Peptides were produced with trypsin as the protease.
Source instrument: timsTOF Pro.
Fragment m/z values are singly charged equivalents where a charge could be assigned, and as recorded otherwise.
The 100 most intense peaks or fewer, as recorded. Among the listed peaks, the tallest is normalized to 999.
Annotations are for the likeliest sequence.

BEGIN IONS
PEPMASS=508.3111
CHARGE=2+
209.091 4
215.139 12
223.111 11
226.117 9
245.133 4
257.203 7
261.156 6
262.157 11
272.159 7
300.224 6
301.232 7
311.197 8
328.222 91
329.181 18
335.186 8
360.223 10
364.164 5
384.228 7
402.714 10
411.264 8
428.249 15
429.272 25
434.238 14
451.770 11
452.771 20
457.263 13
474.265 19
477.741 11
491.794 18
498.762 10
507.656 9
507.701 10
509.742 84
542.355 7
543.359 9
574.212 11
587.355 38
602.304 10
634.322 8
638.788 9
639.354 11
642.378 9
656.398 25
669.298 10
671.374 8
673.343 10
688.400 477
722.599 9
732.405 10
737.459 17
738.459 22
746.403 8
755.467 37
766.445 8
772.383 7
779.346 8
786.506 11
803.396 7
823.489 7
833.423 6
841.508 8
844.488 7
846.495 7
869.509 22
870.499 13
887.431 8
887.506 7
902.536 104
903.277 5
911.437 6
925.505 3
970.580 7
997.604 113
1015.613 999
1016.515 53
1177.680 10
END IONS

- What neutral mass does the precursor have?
  Take the m/z, subtract 1.00728, multiply what remains by 2, and you get 1014.608 Da.

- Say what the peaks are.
  y(2) (261.156), y(3) (360.223), y(4) (474.265), y(5) (587.355), y(6) (688.400), y(7) (902.536), y(7)²⁺ (451.770), b(2) (328.222), b(3) (429.272), b(4) (542.355), b(5) (656.398), b(6) (755.467), b(7) (869.509), y(6)-NH3 (671.374), b(2)-NH3 (311.197), b(3)-H2O (411.264), b(6)-H2O (737.459), a(2) (300.224), precursor (1015.613), int TLN (329.181), int TLNV (428.249)

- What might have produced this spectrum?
  #1 LK[+86.0368]TLNVNK (probable, 90%)

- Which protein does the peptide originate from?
  5'-nucleotidase (Nt5e, Q61503), residues 209 to 216; the same sequence is also encoded elsewhere (other genes: 1).